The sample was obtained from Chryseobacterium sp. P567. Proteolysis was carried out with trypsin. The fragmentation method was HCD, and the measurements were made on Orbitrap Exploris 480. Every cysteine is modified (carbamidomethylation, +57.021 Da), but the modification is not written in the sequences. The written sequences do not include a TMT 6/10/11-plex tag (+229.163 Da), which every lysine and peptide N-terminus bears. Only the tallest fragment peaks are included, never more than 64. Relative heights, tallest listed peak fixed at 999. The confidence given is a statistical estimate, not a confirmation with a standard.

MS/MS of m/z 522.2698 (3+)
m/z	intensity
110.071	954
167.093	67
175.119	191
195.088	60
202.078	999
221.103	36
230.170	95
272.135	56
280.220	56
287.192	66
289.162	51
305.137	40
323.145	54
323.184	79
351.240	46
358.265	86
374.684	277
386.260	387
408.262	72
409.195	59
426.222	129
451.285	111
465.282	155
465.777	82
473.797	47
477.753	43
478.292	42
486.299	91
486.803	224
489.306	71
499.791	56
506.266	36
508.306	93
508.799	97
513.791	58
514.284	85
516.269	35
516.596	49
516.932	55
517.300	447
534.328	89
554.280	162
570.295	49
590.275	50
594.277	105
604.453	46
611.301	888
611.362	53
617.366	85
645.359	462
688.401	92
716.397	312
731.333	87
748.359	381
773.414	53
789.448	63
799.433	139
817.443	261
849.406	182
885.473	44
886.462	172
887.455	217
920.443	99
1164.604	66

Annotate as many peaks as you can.
175.119 is y1+; 289.162 is y2+; 426.222 is y3+; 554.280 is y4+; 611.301 is y5+; 748.359 is y6+; 374.684 is y6++; 849.406 is y7+; 920.443 is y8+; 590.275 is y10++; 287.192 is b1+; 386.260 is b2+; 517.300 is b3+; 645.359 is b4+; 716.397 is b5+; 817.443 is b6+; 477.753 is b7++; 506.266 is b8++; 570.295 is b9++; 272.135 is y2-NH3+; 409.195 is y3-NH3+; 594.277 is y5-NH3+; 731.333 is y6-NH3+; 799.433 is b6-H2O+; 358.265 is a2+; 489.306 is a3+; 617.366 is a4+; 688.401 is a5+; 789.448 is a6+; 516.269 is precursor-H2O+++; 516.596 is precursor-NH3+++; 167.093 is internal HG-CO; 195.088 is internal HG; 323.145 is internal HGQ; 110.071 is imm. H; 230.170 is tag ion; 516.932 is precursor-NH3+++ isotope

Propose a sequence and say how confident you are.
GVMQATHGQHNR
How sure: 99%

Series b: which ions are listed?
b1, b2, b3, b4, b5, b6, b7, b8 and b9.

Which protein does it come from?
Large ribosomal subunit protein uL3 (rplC, A0A1Z3W7B3, Chryseobacterium indologenes), residues 129 to 140 (not unique: other genes encoding it, 1).

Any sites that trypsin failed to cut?
It has none.

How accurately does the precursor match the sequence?
Theory gives m/z 522.2703; the error is then -1.0 ppm.